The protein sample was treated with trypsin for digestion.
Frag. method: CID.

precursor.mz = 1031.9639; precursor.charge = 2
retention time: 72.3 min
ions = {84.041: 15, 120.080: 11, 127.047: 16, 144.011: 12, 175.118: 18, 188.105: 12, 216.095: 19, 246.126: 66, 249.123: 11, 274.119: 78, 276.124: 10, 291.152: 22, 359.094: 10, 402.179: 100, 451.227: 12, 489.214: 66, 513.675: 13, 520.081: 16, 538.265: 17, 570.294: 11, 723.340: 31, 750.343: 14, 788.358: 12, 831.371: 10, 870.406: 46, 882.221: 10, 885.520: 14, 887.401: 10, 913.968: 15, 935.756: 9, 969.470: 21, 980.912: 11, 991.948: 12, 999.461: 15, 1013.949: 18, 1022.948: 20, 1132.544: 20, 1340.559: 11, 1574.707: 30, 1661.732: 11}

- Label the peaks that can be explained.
  b3+: 402.18
b2+: 274.12
b4+: 489.21
a2+: 246.13
y7+: 870.41
y6+: 723.34
y13+: 1574.71
y8+: 969.47
prec-H2O++: 1022.95
y9+: 1132.54
int. QS: 216.10
y1+: 175.12
y4+: 538.27
y3+: 451.23
b11+: 1340.56
y14+: 1661.73
Imm-F: 120.08
y14++: 831.37

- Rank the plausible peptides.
  C[Carbamidomethyl]IQSPDTEYVFANSEFR (high)

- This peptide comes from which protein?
  Nitrous-oxide reductase (nosZ, I3R9L6), residues 220 to 236.

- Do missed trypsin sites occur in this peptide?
  The peptide contains none.

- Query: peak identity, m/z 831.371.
  The ion y14++ gives the peak at m/z 831.371; it corresponds to the last 14 residues (SPDTEYVFANSEFR), charge 2+.

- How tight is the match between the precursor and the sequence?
  From the calculated m/z, 1031.9624, an error of +1.5 ppm follows.